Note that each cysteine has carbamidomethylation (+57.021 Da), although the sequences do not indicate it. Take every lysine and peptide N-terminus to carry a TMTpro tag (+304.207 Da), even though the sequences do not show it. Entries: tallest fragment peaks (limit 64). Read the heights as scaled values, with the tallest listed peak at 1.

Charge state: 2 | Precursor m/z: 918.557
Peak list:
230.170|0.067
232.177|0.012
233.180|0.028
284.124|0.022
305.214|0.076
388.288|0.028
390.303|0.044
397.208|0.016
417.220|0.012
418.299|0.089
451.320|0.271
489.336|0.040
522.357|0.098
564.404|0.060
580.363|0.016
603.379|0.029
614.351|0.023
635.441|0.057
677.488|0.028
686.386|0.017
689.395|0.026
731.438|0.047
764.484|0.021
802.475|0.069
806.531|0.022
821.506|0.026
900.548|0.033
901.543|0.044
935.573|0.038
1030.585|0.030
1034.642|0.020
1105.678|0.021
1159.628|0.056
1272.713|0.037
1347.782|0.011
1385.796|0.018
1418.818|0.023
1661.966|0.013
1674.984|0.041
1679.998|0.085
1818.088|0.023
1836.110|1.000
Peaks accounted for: {"305.214": "whole tag", "390.303": "a1", "418.299": "b1", "451.320": "y1", "489.336": "b2", "564.404": "y2", "603.379": "b3", "677.488": "y3", "731.438": "b4", "802.475": "b5", "806.531": "y4", "901.543": "b6", "935.573": "y5", "1030.585": "b7", "1034.642": "y6", "1105.678": "y7", "1159.628": "b8", "1272.713": "b9", "1347.782": "y9", "1385.796": "b10", "1418.818": "y10", "1836.110": "precursor"}
Interpretation: IANQAVEEILK
Assignment confidence: 99%
Runners-up: none found
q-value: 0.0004; From protein: NAD kinase 2, mitochondrial isoform X1 (NADK2, A0A9F5J4N4)

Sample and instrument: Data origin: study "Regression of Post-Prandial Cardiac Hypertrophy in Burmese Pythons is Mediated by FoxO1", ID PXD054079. Sample source (organism): Python bivittatus. Sample details: material: heart ventricle tissue; mixed: pooled feeding timepoints (TMT multiplex). Enzyme: trypsin. Instrument of acquisition: Q Exactive HF-X. Multiply charged fragments may be listed at their singly charged m/z, since the data were charge-deconvoluted.